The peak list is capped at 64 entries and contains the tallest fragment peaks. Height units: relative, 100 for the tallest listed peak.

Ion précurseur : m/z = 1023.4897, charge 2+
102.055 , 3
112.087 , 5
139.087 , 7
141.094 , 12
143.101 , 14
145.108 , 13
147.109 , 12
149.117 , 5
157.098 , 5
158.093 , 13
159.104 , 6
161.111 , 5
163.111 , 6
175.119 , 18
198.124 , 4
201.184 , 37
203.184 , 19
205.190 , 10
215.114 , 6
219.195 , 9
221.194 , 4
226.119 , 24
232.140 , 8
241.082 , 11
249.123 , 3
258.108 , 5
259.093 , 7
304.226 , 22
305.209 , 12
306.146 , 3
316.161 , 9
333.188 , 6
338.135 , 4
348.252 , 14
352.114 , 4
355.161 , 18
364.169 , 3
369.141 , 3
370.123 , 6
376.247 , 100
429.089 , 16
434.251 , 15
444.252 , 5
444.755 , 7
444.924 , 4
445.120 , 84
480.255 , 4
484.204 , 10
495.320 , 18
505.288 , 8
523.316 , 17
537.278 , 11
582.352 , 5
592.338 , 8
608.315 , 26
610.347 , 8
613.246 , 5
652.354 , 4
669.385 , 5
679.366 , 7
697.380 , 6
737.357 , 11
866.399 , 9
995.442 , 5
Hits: {"[iTRAQ8plex]-AFSSPQEEEEAGFTGR": "99%"}
Monoisotopic mass: 2044.9645 Da
Error: +0.2 ppm
Share of listed intensity explained: 55%
Bonds covered: 13 of 15
Protein match: Elongin-A (Eloa, Q63187)
Location: 512-527
Matched peaks: 175.119 (y1+), 232.140 (y2+), 333.188 (y3+), 480.255 (y4+), 537.278 (y5+), 608.315 (y6+), 737.357 (y7+), 866.399 (y8+), 995.442 (y9+), 376.247 (b1+), 523.316 (b2+), 610.347 (b3+), 697.380 (b4+), 158.093 (y1-NH3+), 215.114 (y2-NH3+), 316.161 (y3-NH3+), 592.338 (b3-H2O+), 679.366 (b4-H2O+), 348.252 (a1+), 495.320 (a2+), 582.352 (a3+), 669.385 (a4+), 198.124 (internal PQ-CO), 226.119 (internal PQ), 241.082 (internal EE-H2O), 249.123 (internal FT), 258.108 (internal QE), 259.093 (internal EE), 306.146 (internal GFT), 355.161 (internal PQE), 484.204 (internal PQEE), 613.246 (internal PQEEE), 102.055 (E immonium), 112.087 (R-NH3 immonium), 305.209 (intact tag)

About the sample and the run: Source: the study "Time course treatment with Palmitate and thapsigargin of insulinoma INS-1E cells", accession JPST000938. Sample origin: Rattus rattus. Rat INS-1E insulinoma cells were treated with palmitate or thapsigargin over a time course (0, 4, 16, 24 h) in biological duplicate, each set labelled with iTRAQ 8-plex. The study maps the beta-cell proteome response to lipotoxicity and ER stress. Experimental condition: material: INS-1E insulinoma cells; strain: INS-1E. The proteins had been digested by trypsin. Instrument: LTQ Orbitrap Velos, HCD.